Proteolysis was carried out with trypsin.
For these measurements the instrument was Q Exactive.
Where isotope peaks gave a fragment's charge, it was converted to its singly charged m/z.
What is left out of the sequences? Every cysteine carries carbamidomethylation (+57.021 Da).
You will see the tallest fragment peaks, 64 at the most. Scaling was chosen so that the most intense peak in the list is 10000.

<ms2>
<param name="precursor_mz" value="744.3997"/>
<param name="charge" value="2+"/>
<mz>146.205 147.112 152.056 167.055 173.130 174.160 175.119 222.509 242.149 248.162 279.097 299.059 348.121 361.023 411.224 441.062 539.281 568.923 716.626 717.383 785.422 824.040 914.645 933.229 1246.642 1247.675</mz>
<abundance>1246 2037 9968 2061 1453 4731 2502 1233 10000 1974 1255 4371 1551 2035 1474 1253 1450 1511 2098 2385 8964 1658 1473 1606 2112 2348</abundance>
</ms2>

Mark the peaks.
m/z 147.112: y1
m/z 242.149: b2
m/z 248.162: y2
m/z 411.224: y3
m/z 539.281: y4
m/z 785.422: y6
m/z 1246.642: y10

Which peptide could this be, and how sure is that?
- LQYGQIFVQYTK (prob. 0.99)

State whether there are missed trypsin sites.
Zero.